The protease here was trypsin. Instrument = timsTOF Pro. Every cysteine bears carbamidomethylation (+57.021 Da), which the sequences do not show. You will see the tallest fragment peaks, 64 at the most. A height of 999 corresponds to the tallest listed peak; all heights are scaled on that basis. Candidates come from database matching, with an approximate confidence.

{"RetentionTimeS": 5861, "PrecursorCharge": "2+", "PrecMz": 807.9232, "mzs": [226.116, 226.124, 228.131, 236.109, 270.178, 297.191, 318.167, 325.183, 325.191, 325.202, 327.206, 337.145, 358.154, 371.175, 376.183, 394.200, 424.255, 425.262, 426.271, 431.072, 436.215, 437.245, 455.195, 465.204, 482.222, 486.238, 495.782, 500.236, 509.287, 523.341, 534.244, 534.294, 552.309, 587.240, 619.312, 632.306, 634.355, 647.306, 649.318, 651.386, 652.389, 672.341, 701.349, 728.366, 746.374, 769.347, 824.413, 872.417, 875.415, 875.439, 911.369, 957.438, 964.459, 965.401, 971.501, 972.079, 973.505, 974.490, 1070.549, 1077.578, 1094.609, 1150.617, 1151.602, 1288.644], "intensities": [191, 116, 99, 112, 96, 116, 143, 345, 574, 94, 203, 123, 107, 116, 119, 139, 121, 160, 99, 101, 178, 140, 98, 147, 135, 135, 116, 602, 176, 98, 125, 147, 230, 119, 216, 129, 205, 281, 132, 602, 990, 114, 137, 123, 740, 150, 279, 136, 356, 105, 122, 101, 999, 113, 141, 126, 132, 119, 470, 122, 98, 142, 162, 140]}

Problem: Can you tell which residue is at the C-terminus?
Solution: Alanine (A)

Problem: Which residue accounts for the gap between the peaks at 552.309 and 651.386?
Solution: That is a gap of 99.077, so it matches valine (V) (residue mass 99.068).

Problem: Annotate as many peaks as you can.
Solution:
y3 +VEA 318.167
y9 964.459
y12 +PQV 1288.644
b2 +NI 228.131
b3 +V 327.206
b4 +P 424.255
b5 +Q 552.309
b6 +V 651.386
b11 1150.617
b5-H2O 534.294
b6-NH3 634.355
internal PSSLD 500.236
internal PSSLDF 647.306

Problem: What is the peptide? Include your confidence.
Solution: NIVPQVPSSLDFVEA - 99%

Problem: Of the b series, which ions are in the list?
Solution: b2, b3, b4, b5, b6 and b11.

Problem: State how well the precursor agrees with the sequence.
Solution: Using the theoretical m/z of 807.9223, one obtains an error of +1.1 ppm.

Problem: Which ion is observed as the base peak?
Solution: The m/z 964.459 peak is y9, meaning the last 9 residues (PSSLDFVEA), charge 1+.